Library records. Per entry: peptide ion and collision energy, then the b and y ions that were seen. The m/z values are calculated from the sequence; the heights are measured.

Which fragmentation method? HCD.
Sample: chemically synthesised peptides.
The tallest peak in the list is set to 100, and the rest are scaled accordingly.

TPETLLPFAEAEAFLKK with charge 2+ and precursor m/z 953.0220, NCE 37
147.113|14 [y(1)]
199.108|55 [b(2)]
275.208|24 [y(2)]
328.150|100 [b(3)]
388.292|11 [y(3)]
429.198|65 [b(4)]
535.360|23 [y(4)]
542.282|35 [b(5)]
606.397|27 [y(5)]
625.843|4 [y(11)++]
655.366|11 [b(6)]
735.440|9 [y(6)]
752.419|1 [b(7)]
806.477|13 [y(7)]
899.487|1 [b(8)]
935.520|6 [y(8)]
970.524|1 [b(9)]
1006.557|10 [y(9)]
1099.567|1 [b(10)]
1153.625|6 [y(10)]
1250.678|71 [y(11)]
1363.762|11 [y(12)]
1476.846|3 [y(13)]
1577.894|3 [y(14)]
1706.936|1 [y(15)]

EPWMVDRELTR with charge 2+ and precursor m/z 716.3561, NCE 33
175.119|21 [y(1)]
227.103|1 [b(2)]
276.167|2 [y(2)]
337.701|12 [y(5)++]
389.251|7 [y(3)]
413.182|2 [b(3)]
444.749|1 [y(7)++]
510.269|2 [y(8)++]
518.293|5 [y(4)]
544.222|1 [b(4)]
603.308|12 [y(9)++]
629.300|1 [b(10)++]
651.835|100 [y(10)++]
674.394|12 [y(5)]
758.318|3 [b(6)]
789.421|1 [y(6)]
888.490|1 [y(7)]
914.419|1 [b(7)]
1019.530|1 [y(8)]
1043.462|2 [b(8)]
1156.546|1 [b(9)]
1205.609|1 [y(9)]
1257.593|4 [b(10)]

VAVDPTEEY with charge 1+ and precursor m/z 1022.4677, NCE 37
171.113|100 [b(2)]
182.081|38 [y(1)]
270.181|7 [b(3)]
311.124|9 [y(2)]
385.208|15 [b(4)]
440.166|3 [y(3)]
482.261|2 [b(5)]
541.214|3 [y(4)]
583.309|1 [b(6)]
638.267|16 [y(5)]
712.351|1 [b(7)]
841.394|1 [b(8)]